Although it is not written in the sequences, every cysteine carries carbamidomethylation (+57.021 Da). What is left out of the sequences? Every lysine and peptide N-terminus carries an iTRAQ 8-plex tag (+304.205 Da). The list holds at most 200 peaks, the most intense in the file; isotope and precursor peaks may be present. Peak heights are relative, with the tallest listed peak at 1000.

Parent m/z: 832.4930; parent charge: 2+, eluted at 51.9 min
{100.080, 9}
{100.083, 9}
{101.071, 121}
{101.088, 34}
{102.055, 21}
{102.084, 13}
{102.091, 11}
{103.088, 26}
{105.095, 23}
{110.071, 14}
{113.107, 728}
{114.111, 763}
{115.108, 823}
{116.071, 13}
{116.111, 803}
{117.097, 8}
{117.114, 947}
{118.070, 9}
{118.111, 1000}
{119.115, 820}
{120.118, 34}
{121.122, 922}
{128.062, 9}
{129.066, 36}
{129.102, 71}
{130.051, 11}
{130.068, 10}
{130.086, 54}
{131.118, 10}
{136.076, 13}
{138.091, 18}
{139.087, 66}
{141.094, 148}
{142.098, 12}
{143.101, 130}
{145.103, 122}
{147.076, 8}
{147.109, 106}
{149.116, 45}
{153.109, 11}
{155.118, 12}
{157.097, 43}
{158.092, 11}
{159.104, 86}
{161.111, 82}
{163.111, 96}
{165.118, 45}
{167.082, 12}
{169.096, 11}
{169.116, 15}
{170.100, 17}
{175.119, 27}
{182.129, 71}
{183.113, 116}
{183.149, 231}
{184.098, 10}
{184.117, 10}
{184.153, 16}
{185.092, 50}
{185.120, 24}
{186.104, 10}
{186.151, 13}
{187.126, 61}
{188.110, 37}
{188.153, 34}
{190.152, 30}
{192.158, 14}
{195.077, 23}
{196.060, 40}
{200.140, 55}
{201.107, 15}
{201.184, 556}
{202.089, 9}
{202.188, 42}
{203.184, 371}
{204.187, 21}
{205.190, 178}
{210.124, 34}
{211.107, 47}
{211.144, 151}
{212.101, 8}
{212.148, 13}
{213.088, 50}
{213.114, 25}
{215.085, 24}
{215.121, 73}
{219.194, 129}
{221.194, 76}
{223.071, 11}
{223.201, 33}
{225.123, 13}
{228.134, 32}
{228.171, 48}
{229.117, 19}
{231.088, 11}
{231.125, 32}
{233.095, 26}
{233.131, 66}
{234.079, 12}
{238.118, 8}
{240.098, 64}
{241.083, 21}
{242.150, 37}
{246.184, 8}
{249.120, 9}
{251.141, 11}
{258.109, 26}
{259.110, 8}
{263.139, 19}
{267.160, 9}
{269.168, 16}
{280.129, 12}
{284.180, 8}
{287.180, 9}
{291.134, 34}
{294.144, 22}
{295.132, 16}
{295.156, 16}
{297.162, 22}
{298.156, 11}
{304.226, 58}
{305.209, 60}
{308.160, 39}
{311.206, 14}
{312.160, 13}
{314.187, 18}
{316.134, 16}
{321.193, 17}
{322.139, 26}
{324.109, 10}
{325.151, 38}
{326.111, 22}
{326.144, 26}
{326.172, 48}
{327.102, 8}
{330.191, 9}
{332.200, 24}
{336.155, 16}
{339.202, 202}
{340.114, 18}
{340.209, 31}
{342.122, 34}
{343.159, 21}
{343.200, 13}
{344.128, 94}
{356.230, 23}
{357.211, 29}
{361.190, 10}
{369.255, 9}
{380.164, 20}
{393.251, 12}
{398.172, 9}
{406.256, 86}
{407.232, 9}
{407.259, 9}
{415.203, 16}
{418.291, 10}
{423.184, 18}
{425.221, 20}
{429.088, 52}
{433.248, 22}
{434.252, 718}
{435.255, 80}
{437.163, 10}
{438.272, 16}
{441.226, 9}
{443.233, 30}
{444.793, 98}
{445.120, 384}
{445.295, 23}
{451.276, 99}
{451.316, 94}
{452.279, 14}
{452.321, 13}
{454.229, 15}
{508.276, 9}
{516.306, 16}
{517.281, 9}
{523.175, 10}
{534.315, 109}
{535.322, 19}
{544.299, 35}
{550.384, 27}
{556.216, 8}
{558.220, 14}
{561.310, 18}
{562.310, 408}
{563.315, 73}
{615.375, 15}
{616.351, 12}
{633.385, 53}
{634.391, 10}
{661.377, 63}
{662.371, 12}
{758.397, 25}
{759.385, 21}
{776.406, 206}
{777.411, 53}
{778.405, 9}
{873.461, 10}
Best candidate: EQVDPLQVK (99%)
Calculated monoisotopic mass: 1662.9766 Da
Bond coverage: 7 of 8
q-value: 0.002
Protein match: Microtubule-actin cross-linking factor 1 (Macf1, D3ZHV2)
Protein positions: 3215-3223
Neutral mass: 1662.971 Da
Residues the ladder does not order: L6-Q7
Peak assignments: 101.071 -> imm Q, 102.055 -> imm E, 113.107 -> reporter ion, 114.111 -> reporter ion, 115.108 -> reporter ion, 116.111 -> reporter ion, 117.114 -> reporter ion, 118.111 -> reporter ion, 119.115 -> reporter ion, 120.118 -> reporter ion, 121.122 -> reporter ion, 305.209 -> intact tag, 326.172 -> int. DPL, 339.202 -> int. PLQ, 340.209 -> int. PLQ M+1, 343.159 -> int. QVD, 406.256 -> a1, 407.259 -> a1 M+1, 434.252 -> b1, 435.255 -> b1 M+1, 438.272 -> int. PLQV, 444.793 -> y5^2, 445.295 -> y5^2 M+1, 451.316 -> y1, 452.321 -> y1 M+1, 454.229 -> int. DPLQ, 534.315 -> a2, 535.322 -> a2 M+1, 544.299 -> b2-18, 550.384 -> y2, 562.310 -> b2, 563.315 -> b2 M+1, 633.385 -> a3, 634.391 -> a3 M+1, 661.377 -> b3, 662.371 -> b3 M+1, 758.397 -> b4-18, 759.385 -> b4-17, 776.406 -> b4, 777.411 -> b4 M+1, 778.405 -> b4 M+2, 873.461 -> b5

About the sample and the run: The sample derives from Rattus rattus. Conditions of this sample: material: INS-1E insulinoma cells; strain: INS-1E. Enzyme: trypsin. MS/MS on LTQ Orbitrap Velos, fragmentation by HCD.